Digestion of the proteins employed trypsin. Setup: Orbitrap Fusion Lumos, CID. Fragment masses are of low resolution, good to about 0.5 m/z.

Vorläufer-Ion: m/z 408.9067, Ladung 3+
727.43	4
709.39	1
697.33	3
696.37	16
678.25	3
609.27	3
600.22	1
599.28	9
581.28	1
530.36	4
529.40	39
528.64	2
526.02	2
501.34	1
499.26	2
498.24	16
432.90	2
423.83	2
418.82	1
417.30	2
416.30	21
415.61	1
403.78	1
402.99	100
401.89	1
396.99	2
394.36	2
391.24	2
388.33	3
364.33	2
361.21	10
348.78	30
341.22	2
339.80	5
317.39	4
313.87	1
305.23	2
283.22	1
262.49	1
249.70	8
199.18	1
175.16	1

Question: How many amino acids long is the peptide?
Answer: Residues: 8.

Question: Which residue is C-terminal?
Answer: Arginine (R)

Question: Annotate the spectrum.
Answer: 361.21 y2 +WR, 498.24 y3 +H, 249.70 y3²⁺, 599.28 y4 +T, 696.37 y5 +P, 348.78 y5²⁺, 416.30 b2 +[+229.1629]-SV, 529.40 b3 +L, 727.43 b5 +PT, 432.90 b6²⁺ +H, 339.80 y5-H2O²⁺, 388.33 a2, 402.99 prec-H2O³⁺, 417.30 b2 iso1, 499.26 y3 iso1, 530.36 b3 iso1, 600.22 y4 iso1, 697.33 y5 iso1

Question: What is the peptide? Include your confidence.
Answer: [+229.1629]-SVLPTHWR [99%]

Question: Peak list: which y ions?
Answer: y2, y3, y4 and y5.

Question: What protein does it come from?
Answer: Runt-related transcription factor 1 (RUNX1, Q01196), residues 73 to 80.

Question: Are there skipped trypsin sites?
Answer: None were missed.

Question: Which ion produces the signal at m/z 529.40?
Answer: m/z 529.40 corresponds to b3, i.e. the first 3 residues (SVL), charge 1+.